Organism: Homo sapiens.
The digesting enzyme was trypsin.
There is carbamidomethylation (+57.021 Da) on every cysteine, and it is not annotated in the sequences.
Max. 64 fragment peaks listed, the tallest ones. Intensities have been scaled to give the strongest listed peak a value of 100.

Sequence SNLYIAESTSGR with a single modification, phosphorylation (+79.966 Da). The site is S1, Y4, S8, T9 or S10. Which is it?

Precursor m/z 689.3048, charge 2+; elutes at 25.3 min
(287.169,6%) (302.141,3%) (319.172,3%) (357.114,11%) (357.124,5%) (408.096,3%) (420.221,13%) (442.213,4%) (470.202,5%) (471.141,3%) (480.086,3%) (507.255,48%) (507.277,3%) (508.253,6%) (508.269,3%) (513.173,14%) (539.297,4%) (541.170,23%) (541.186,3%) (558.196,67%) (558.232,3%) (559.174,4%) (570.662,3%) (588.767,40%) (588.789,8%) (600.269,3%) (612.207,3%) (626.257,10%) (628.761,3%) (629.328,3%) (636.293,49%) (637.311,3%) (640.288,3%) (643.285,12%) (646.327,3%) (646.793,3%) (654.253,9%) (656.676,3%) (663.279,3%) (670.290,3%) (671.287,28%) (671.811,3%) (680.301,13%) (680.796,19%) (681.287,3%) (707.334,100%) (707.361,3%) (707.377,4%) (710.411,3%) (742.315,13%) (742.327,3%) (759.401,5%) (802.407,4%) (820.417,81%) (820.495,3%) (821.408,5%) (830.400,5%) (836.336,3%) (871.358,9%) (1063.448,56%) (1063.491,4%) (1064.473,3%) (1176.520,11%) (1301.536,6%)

The ions y10 2+ at 588.767, y9 at 1063.448 and y10 at 1176.520 fit Y4 and not S1. Placement on Y4 fits b4 at 558.196, y7 at 707.334 and y8 at 820.417; placement on S8 does not. The ion evidence from b4 at 558.196, y7 at 707.334 and y8 at 820.417 matches a modified Y4 and not a modification on T9. The peptide is SNLY[+79.9663]IAESTSGR, with the modification on Y4.

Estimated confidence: almost certain
Fragment annotation: 319.172 (y3); 420.221 (y4); 507.255 (y5); 636.293 (y6); 707.334 (y7); 820.417 (y8); 1063.448 (y9); 1176.520 (y10); 588.767 (y10 2+); 558.196 (b4); 671.287 (b5); 742.315 (b6); 871.358 (b7); 302.141 (y3-NH3); 802.407 (y8-H2O); 541.170 (b4-NH3); 654.253 (b5-NH3); 287.169 (a3); 643.285 (a5); 680.301 (parent-H2O 2+); 680.796 (parent-NH3 2+); 357.124 (LY[+79.9663] internal); 470.202 (LY[+79.9663]I internal)